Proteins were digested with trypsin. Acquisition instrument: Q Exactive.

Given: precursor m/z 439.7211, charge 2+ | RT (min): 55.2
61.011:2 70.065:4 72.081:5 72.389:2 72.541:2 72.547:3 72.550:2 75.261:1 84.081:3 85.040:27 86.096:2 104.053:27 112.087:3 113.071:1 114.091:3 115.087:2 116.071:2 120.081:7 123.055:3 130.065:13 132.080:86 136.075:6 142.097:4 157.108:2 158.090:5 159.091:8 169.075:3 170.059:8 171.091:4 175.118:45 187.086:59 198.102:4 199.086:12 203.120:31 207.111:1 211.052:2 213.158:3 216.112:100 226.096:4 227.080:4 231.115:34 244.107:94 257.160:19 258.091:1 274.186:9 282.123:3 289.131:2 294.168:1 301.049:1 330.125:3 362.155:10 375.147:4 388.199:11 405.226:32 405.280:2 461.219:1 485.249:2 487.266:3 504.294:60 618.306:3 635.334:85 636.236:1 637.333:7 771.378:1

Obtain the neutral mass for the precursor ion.
The expression (m/z − 1.00728) × 2 evaluates to 877.428 Da.

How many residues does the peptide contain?
7 residues long.

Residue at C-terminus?
Arginine, symbol R.

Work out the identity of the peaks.
175.118	y1 +R
274.186	y2 +V
405.226	y3 +M
504.294	y4 +V
635.334	y5 +M
244.107	b2 +GW
375.147	b3 +M
157.108	y1-H2O
158.090	y1-NH3
257.160	y2-NH3
388.199	y3-NH3
487.266	y4-NH3
618.306	y5-NH3
226.096	b2-H2O
216.112	a2
203.120	internal-MV-CO
231.115	internal-MV
362.155	internal-MVM
461.219	internal-MVMV
72.081	imm(V)
104.053	imm(M)
112.087	imm(R-NH3)
159.091	imm(W)

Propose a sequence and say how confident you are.
GWMVMVR, confident

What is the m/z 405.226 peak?
At m/z 405.226: y3, corresponding to the last 3 residues (MVR), charge 1+.

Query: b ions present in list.
b2 and b3.